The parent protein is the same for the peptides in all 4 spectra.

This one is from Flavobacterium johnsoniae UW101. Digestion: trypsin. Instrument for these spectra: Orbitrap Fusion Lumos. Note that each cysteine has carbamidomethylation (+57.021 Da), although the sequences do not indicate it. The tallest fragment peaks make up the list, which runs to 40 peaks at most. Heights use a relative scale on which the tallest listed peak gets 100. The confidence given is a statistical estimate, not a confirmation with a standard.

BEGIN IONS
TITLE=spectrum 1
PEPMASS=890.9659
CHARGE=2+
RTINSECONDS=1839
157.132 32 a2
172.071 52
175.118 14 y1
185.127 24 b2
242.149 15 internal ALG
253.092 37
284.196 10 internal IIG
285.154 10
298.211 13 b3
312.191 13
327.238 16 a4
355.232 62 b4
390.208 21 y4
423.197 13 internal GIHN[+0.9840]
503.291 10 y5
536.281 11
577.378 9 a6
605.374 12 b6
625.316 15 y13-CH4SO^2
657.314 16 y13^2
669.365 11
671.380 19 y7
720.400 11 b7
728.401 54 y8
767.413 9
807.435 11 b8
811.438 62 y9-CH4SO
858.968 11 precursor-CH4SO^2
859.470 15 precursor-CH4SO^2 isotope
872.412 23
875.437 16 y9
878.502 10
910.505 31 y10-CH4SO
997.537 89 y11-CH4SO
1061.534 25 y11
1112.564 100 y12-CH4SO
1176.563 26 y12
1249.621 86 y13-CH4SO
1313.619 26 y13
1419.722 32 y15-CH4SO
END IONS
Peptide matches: {"AIIGIHN[+0.9840]SVM[+15.9949]GPALGGTR": 0.99}

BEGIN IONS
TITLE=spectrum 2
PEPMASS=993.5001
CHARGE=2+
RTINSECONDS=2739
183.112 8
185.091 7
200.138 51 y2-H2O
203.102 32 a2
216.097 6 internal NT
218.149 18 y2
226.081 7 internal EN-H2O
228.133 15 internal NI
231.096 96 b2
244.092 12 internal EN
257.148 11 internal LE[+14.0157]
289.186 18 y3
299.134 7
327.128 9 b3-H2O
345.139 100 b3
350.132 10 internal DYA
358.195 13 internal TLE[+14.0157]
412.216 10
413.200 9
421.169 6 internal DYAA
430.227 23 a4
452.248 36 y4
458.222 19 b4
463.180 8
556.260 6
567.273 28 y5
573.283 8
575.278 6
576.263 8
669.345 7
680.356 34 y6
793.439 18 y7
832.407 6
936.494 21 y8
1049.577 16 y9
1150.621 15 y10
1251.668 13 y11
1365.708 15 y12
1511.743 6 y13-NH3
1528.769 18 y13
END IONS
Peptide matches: {"TENIYNTTLE[+14.0157]IIDYAAK": 0.90}

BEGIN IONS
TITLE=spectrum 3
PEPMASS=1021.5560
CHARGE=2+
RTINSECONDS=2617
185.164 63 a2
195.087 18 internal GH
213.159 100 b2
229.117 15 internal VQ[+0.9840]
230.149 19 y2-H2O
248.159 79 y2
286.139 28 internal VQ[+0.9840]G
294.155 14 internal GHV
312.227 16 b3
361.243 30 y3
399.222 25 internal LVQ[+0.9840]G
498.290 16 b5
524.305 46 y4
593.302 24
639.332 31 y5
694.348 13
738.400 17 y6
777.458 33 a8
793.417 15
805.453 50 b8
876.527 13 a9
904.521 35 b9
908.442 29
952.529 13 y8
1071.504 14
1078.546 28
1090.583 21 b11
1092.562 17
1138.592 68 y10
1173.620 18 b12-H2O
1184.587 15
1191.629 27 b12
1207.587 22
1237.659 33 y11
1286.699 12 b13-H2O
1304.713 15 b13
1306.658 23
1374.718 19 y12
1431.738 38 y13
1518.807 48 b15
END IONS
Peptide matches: {"VLVQ[+0.9840]GIGHVGETLVDYLTK": 0.98}

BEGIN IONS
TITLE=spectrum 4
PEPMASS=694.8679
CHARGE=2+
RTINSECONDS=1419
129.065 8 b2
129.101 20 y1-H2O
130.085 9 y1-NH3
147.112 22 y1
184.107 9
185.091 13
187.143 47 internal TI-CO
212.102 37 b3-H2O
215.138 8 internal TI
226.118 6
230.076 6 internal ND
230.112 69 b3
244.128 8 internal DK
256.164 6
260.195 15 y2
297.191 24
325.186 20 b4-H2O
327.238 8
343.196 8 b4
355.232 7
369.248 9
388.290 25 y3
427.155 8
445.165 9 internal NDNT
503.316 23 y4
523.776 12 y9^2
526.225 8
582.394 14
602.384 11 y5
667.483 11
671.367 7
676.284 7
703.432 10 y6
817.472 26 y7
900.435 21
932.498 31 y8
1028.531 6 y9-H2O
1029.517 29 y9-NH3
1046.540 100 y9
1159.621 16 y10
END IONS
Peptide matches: {"GATINDNTVDKIK": 0.99}

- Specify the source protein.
  Leucine dehydrogenase (Fjoh_2201, A5FHT8).

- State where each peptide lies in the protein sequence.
  AIIGIHNSVMGPALGGTR (66-83), VLVQGIGHVGETLVDYLTK (215-233), GATINDNTVDKIK (279-291), TENIYNTTLEIIDYAAK (350-366).

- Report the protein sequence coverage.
  covered=67; length=393 residues; coverage=17%